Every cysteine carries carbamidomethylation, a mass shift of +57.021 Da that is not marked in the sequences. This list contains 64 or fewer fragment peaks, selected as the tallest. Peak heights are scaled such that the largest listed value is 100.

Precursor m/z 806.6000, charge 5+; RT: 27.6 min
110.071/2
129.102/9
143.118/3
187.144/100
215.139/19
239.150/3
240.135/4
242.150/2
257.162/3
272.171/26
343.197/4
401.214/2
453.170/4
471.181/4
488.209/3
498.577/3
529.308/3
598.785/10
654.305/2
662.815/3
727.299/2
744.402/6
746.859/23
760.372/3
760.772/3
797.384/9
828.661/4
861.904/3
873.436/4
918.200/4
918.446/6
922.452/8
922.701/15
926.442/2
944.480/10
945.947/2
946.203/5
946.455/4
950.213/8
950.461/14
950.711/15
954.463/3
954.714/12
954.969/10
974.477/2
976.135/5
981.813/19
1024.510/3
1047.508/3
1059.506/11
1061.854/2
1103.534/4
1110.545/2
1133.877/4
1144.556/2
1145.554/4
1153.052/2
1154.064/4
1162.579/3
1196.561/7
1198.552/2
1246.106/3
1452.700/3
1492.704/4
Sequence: TLQGSNTQQKPASNQRPLTQQETPAQHDAESQKEPR
Match probability: 90%
Modifications: none
Molecular formula: C165H270N56O62
Calculated monoisotopic mass: 4027.9696 Da
Precursor mass error: -1.5 ppm
Share of listed intensity explained: 60%
Backbone bonds with an ion: 17 of 35
Source protein: Hormone-sensitive lipase (LIPE, Q05469)
Position in protein: 41-76
Species: Homo sapiens
Neutral mass: 4027.964 Da
Stretches of unproven order: T1-L2, G4-Q9, P11-R16, P17-Q21, P24-A25, S31-Q32, P35-R36
Assigned peaks: 187.144 [a2]; 272.171 [y2]; 746.859 [y13²⁺]; 215.139 [b2]; 981.813 [y26³⁺]; 1059.506 [y9]; 944.480 [y8]; 598.785 [y10²⁺]; 797.384 [y14²⁺]; 1196.561 [y10]; 744.402 [y6]; 873.436 [y7]; 453.170 [int HDAE]; 1492.704 [y13]; 1145.554 [y20²⁺]; 343.197 [b3]; 1024.510 [y27³⁺]; 861.904 [y15²⁺]; 662.815 [y11²⁺]; 257.162 [int QK]; 529.308 [y4]; 654.305 [y11-NH3²⁺]; 110.071 [imm. H]; 401.214 [y3]; 242.150 [int LQ]

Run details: Species of origin: Homo sapiens. The sample: clinical group: histologically normal; time: adult; material: testis; extract: basic reversed-phase peptide fractionation; method: basic reversed-phase fractionation, LTQ Orbitrap Elite; fraction: 18. Proteins were digested with trypsin. Which fragmentation method? HCD.